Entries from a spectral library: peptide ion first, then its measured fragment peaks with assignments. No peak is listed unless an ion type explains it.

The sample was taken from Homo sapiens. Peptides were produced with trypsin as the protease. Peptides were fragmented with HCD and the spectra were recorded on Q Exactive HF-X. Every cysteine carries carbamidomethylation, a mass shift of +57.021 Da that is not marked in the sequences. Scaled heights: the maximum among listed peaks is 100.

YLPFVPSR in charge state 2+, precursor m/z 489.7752
136.075=70 [imm(Y)]
245.128=46 [y2-NH3]
249.158=81 [a2]
351.701=67 [y6^2]
359.204=56 [y3]
458.271=69 [y4]
605.340=56 [y5]
702.389=100 [y6]
Confidence: secure, 99%

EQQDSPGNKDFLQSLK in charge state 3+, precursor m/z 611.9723
101.071=16 [imm(Q)]
102.055=22 [a1]
120.081=26 [imm(F)]
129.102=44 [y1-H2O]
130.086=15 [y1-NH3]
147.112=31 [y1]
240.098=68 [b2-H2O]
260.197=15 [y2]
347.225=27 [y3]
368.156=16 [b3-H2O]
458.258=10 [y4-NH3]
546.811=11 [y9^2]
588.369=24 [y5]
614.834=9 [y11-H2O^2]
615.330=17 [y11-NH3^2]
623.842=100 [y11^2]
667.358=46 [y12^2]
724.875=42 [y13^2]
735.437=14 [y6]
779.897=26 [y14-H2O^2]
780.388=55 [y14-NH3^2]
788.900=15 [y14^2]
850.456=30 [y7]
Confidence: secure, 99%

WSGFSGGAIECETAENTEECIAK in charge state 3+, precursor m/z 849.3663
102.055=29 [imm(E)]
129.102=36 [y1-H2O]
133.043=46 [imm(C(cam))]
147.113=41 [y1]
159.091=50 [imm(W)]
216.100=27 [internal NT]
218.151=56 [y2]
274.118=27 [b2]
290.081=36 [internal EC]
313.129=33 [b3-H2O]
491.267=49 [y4]
547.238=23 [y9^2]
620.308=31 [y5]
749.351=63 [y6]
750.326=34 [b8]
863.389=39 [b9]
947.413=41 [y8-NH3]
964.436=92 [y8]
1075.462=33 [y9-H2O]
1093.483=100 [y9]
1164.519=46 [y10]
1265.578=44 [y11]
Confidence: secure, 98%